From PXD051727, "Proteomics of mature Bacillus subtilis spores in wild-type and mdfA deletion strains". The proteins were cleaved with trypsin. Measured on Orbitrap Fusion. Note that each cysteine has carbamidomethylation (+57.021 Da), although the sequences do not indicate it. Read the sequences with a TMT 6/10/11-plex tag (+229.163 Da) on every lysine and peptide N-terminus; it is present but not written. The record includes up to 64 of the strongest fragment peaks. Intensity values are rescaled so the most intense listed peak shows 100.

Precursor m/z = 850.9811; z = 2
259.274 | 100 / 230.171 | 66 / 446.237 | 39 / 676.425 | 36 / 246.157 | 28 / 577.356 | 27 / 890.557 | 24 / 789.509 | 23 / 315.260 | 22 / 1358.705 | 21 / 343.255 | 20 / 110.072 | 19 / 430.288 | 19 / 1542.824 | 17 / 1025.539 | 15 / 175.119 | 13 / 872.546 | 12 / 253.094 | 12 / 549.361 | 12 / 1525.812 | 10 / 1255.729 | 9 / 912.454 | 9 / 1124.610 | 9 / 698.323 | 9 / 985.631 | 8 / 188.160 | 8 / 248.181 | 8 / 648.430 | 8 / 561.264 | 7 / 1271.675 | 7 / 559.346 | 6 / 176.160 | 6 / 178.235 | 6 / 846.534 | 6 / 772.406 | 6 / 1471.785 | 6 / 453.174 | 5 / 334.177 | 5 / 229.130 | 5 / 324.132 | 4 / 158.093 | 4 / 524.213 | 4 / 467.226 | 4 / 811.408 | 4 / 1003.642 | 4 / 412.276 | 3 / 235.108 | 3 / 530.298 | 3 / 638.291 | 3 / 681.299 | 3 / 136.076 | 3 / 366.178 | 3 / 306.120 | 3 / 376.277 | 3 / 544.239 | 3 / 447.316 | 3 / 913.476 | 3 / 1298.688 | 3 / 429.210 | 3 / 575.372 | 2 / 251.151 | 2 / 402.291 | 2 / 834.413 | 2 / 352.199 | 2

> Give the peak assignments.
* 175.12 = y1 +R
* 246.16 = y2 +A
* 446.24 = y4 +AE
* 561.26 = y5 +D
* 698.32 = y6 +H
* 811.41 = y7 +I
* 912.45 = y8 +T
* 1025.54 = y9 +I
* 1124.61 = y10 +V
* 1271.68 = y11 +F
* 1358.71 = y12 +S
* 343.26 = b1 +I
* 430.29 = b2 +S
* 577.36 = b3 +F
* 676.43 = b4 +V
* 789.51 = b5 +I
* 890.56 = b6 +T
* 1003.64 = b7 +I
* 1255.73 = b9 +HD
* 158.09 = y1-17
* 229.13 = y2-17
* 429.21 = y4-17
* 544.24 = y5-17
* 681.30 = y6-17
* 412.28 = b2-18
* 559.35 = b3-18
* 872.55 = b6-18
* 985.63 = b7-18
* 315.26 = a1
* 402.29 = a2
* 549.36 = a3
* 648.43 = a4
* 235.11 = SF internal
* 251.15 = IH internal
* 253.09 = HD internal
* 324.13 = HDA internal
* 334.18 = SFV internal
* 352.20 = TIH internal
* 366.18 = IHD internal
* 453.17 = HDAE internal
* 467.23 = TIHD internal
* 110.07 = imm H
* 230.17 = whole tag

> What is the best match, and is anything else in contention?
ISFVITIHDAEAR
P(correct): 99%
Alternatives: none in contention

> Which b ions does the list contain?
b1, b2, b3, b4, b5, b6, b7 and b9.